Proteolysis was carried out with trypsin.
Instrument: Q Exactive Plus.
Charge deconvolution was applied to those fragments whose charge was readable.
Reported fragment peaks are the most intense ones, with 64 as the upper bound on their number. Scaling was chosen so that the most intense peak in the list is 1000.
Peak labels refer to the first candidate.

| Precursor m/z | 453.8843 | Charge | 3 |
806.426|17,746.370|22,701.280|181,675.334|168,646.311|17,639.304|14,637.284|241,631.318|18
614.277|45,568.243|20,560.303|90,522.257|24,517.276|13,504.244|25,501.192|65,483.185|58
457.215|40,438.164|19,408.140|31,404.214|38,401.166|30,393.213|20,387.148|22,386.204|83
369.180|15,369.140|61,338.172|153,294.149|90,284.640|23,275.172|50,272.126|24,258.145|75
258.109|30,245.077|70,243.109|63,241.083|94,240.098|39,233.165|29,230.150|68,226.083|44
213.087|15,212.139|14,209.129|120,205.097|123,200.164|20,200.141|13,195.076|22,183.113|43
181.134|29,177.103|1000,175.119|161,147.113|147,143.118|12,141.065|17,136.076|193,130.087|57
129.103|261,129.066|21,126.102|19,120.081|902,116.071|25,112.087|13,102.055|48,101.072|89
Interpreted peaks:
ion	m/z
immonium Q	101.072
a1	102.055
y1-H2O	129.103
y1-NH3	130.087
y1	147.113
b2-H2O	241.083
y2-NH3	258.145
int. DGV	272.126
y2	275.172
y6^2+	338.172
b3-H2O	369.140
y3-H2O	386.204
b3	387.148
int. DGVE	401.166
y3	404.214
b4-H2O	483.185
b4	501.192
y5	560.303
b5	614.277
y6	675.334
y7	746.370
Best hit: EEQNIADGVEQK
Reliability: 98%
Runners-up: none close
Chemical formula: C55H90N16O24
Theoretical neutral mass: 1358.6314 Da
Precursor error: -0.2 ppm
Bonds covered: 8 of 11
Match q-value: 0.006